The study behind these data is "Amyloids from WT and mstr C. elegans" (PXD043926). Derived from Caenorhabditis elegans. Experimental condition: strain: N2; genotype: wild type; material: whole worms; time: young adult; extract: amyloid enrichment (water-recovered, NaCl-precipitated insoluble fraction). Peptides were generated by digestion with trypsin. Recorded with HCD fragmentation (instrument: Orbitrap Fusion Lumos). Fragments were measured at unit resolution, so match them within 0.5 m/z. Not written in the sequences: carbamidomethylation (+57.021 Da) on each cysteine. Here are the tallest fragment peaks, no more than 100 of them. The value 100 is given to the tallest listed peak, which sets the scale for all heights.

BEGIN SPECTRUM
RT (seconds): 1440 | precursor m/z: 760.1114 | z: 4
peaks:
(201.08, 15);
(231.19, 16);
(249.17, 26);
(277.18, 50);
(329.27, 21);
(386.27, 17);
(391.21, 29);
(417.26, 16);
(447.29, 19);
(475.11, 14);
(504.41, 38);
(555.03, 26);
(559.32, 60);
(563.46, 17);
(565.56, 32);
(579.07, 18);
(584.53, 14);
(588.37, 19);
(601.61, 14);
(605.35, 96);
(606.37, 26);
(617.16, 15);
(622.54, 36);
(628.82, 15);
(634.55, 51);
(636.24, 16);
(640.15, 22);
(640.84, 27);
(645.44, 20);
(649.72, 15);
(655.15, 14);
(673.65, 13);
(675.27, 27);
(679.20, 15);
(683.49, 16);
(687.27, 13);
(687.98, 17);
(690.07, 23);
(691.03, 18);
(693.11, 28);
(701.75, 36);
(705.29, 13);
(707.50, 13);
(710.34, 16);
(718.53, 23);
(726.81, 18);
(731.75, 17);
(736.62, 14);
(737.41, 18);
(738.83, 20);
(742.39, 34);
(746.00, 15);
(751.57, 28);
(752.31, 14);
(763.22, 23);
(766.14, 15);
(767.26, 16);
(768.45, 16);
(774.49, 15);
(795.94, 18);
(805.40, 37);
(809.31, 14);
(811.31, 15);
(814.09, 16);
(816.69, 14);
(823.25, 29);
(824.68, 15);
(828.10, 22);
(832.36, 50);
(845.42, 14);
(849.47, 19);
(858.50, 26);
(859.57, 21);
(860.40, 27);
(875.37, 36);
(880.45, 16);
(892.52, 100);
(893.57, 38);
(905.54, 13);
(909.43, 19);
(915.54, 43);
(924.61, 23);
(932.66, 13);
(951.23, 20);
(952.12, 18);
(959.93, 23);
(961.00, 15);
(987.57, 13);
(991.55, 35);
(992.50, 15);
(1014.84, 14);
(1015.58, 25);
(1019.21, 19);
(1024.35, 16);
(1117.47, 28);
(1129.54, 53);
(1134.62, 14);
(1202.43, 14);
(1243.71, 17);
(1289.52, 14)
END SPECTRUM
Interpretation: QAEYEAADARDQANEANAQVSSLTSAK[Carbamyl]R
Confidence in the match: 90%
Modifications: carbamylation on K27; Formula: C122H197N41O50; Theoretical neutral mass: 3036.4133 Da; Mass error: +1.1 ppm; Matched intensity: 28%; Backbone bonds with an ion: 13 of 27; Source protein: Myosin-4 (unc-54, P02566); Neutral mass: 3036.416 Da; Residues the ladder does not order: Q1-D11, E15-N17, A26-R28
Fragment matches: 417.26 (y3), 504.41 (y4), 605.35 (y5), 606.37 (y5 M+1), 675.27 (b6-NH3 or b12++), 710.34 (b13++), 718.53 (y6), 767.26 (b14++), 805.40 (y7), 845.42 (y16++), 860.40 (b8-H2O), 892.52 (y8), 893.57 (y8 M+1), 909.43 (y17++), 915.54 (b17-H2O++), 924.61 (b17++), 959.93 (b18++), 991.55 (y9), 992.50 (y9 M+1), 1117.47 (b21++)